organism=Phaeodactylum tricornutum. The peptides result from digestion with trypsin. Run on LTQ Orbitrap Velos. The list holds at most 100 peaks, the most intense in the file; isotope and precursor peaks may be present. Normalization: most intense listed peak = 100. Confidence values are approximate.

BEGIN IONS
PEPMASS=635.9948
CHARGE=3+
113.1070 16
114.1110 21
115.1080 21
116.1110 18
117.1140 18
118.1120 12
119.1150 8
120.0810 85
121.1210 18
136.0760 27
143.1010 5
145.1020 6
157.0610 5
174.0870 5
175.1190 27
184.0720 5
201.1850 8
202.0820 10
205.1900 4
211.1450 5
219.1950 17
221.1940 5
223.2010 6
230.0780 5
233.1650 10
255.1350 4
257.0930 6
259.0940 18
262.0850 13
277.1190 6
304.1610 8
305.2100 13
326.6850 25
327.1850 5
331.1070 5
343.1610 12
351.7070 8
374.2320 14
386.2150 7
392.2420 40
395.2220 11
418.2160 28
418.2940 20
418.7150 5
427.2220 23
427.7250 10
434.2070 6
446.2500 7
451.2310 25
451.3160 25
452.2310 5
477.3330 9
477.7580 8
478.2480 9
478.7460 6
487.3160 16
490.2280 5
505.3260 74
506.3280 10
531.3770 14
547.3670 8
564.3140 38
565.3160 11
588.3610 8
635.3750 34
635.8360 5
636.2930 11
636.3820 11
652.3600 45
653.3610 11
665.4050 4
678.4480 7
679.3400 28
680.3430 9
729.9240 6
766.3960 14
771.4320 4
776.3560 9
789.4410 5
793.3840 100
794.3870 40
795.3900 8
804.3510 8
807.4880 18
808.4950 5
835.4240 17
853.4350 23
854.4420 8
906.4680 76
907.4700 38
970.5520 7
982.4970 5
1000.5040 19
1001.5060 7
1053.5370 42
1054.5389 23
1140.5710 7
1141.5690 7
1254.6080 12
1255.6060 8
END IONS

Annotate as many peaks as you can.
175.1190 → y1
304.1610 → y2
451.2310 → y3
564.3140 → y4
679.3400 → y5
793.3840 → y6
906.4680 → y7
1053.5370 → y8
1140.5710 → y9
1254.6080 → y10
392.2420 → b1
505.3260 → b2
652.3600 → b3
766.3960 → b4
853.4350 → b5
1000.5040 → b6
434.2070 → y3-NH3
776.3560 → y6-NH3
487.3160 → b2-H2O
588.3610 → b3-CH4SO
789.4410 → b5-CH4SO
835.4240 → b5-H2O
982.4970 → b6-H2O
477.3330 → a2
174.0870 → NS-CO internal
184.0720 → NS-H2O internal
202.0820 → NS internal
230.0780 → ND internal
262.0850 → M(+15.99)N internal
277.1190 → FE internal
343.1610 → IND internal
490.2280 → FIND internal
305.2100 → intact tag
113.1070 → tag reporter
114.1110 → tag reporter
115.1080 → tag reporter
116.1110 → tag reporter
117.1140 → tag reporter
118.1120 → tag reporter
119.1150 → tag reporter
121.1210 → tag reporter
452.2310 → y3 iso1
506.3280 → b2 iso1
565.3160 → y4 iso1
653.3610 → b3 iso1
680.3430 → y5 iso1
794.3870 → y6 iso1
795.3900 → y6 iso2
854.4420 → b5 iso1
907.4700 → y7 iso1
1001.5060 → b6 iso1
1054.5389 → y8 iso1
1141.5690 → y9 iso1
1255.6060 → y10 iso1

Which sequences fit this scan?
(+304.21)-SIM(+15.99)NSFINDIFER
Confidence: 99%

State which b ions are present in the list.
b1, b2, b3, b4, b5 and b6.